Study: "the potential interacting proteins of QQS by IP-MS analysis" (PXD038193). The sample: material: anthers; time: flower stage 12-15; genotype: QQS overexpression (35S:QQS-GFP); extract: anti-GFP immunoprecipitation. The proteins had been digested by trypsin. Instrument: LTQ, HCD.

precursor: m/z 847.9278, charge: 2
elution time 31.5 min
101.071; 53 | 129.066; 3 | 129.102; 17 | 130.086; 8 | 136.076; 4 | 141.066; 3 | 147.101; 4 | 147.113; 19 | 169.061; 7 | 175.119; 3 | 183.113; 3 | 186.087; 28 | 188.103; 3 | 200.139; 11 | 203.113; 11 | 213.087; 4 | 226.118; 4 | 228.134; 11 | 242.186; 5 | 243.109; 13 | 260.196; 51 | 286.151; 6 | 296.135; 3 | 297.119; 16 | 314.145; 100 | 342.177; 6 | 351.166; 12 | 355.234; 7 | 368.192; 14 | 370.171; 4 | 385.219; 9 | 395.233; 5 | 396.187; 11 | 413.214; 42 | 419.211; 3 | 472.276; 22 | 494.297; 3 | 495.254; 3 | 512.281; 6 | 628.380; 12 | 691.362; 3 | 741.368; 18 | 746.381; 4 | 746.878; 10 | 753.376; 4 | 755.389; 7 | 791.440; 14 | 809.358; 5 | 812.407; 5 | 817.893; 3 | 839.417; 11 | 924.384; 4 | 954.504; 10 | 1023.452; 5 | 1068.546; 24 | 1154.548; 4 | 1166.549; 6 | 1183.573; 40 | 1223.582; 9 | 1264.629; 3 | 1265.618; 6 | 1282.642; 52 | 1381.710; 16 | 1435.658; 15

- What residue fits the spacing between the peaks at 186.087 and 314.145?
  Measured gap 128.058 versus residue mass 128.059: a match to glutamine (Q).

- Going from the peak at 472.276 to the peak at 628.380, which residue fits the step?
  gap=156.104; residue=arginine (R); residue mass=156.101

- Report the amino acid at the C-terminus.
  Lysine [K].

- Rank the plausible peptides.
  ANQVVDNYYRPDLK (almost certain)

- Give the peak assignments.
  314.145: b3, 101.071: imm Q, 1282.642: y10, 260.196: y2, 413.214: b4, 1183.573: y9, 186.087: b2, 1068.546: y8, 472.276: y4, 147.113: y1, 129.102: y1-H2O, 1381.710: y11, 297.119: b3-NH3, 1435.658: b12, 791.440: y6, 243.109: internal NQ, 628.380: y5, 839.417: prec-NH3(2+), 396.187: b4-NH3, 228.134: internal QV, 200.139: internal QV-CO, 746.878: y12-NH3(2+), 954.504: y7, 385.219: a4, 1223.582: b10, 130.086: y1-NH3, 755.389: y12(2+), 169.061: b2-NH3, 342.177: internal NQV, 512.281: b5, 286.151: a3, 1166.549: y9-NH3, 1265.618: y10-NH3, 812.407: y13(2+), 242.186: y2-H2O, 746.381: y12-H2O(2+), 136.076: imm Y, 213.087: internal PD, 296.135: b3-H2O, 691.362: y11(2+), 1264.629: y10-H2O, 495.254: b5-NH3

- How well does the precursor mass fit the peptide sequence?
  Calculation gives m/z 847.9285, hence an error of -0.8 ppm.

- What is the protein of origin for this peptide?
  Large ribosomal subunit protein eL28z (RPL28A, O82204), residues 102 to 115; the same sequence is also encoded elsewhere (other genes: 2).

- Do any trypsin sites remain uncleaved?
  None were missed.